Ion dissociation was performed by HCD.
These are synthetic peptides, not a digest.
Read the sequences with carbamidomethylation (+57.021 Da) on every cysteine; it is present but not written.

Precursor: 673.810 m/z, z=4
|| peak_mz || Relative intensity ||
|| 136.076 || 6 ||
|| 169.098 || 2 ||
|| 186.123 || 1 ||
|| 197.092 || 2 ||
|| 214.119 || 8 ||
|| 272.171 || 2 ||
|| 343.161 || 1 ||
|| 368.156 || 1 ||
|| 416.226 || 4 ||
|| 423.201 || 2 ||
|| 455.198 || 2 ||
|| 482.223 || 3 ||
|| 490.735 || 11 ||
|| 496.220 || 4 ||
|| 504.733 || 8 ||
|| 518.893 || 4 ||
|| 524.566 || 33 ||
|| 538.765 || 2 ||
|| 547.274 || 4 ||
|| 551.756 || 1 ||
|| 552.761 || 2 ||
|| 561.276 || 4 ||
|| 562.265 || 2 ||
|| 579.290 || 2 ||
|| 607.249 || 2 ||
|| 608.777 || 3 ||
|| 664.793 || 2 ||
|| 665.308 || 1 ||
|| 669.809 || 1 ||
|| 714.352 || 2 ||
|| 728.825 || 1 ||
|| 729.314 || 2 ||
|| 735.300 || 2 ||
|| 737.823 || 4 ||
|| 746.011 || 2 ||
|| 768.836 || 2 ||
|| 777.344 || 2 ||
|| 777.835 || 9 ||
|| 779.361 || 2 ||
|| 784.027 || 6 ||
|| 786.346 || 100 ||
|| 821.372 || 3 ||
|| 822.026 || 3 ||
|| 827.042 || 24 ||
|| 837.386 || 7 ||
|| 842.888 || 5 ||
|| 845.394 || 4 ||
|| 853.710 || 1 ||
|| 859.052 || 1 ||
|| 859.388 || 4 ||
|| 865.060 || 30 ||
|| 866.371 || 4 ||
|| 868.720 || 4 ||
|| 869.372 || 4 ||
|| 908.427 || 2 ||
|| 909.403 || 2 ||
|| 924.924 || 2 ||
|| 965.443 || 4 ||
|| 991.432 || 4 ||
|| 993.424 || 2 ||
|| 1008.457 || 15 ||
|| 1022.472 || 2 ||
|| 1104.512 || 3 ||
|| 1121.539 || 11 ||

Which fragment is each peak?
136.076 = Y immonium; 186.123 = a2+; 197.092 = b2-NH3+; 214.119 = b2+; 272.171 = y2+; 343.161 = b3+; 416.226 = y4+; 423.201 = b7++; 496.220 = b8-NH3++; 504.733 = b8++; 524.566 = y14+++; 551.756 = y10++; 552.761 = b9-NH3++; 561.276 = b9++; 562.265 = y15+++; 579.290 = y5+; 607.249 = int PEENH; 608.777 = y11++; 714.352 = b6+; 737.823 = y13++; 746.011 = y19+++; 777.344 = y14-H2O++; 777.835 = y14-NH3++; 784.027 = y20+++; 786.346 = y14++; 827.042 = y21+++; 837.386 = y8+; 842.888 = y15++; 845.394 = b7+; 865.060 = y22+++; 965.443 = y9+; 991.432 = b8-NH3+; 1008.457 = b8+; 1104.512 = b9-NH3+; 1121.539 = b9+

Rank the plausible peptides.
VNENTRMYIPEENHQGSNYGSPR (0.99)

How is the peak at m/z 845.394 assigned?
Peak at m/z 845.394, assigned b7+: the first 7 residues (VNENTRM), charge 1+.

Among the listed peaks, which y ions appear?
y2, y4, y5, y8, y9, y10, y11, y13, y14, y15, y19, y20, y21 and y22.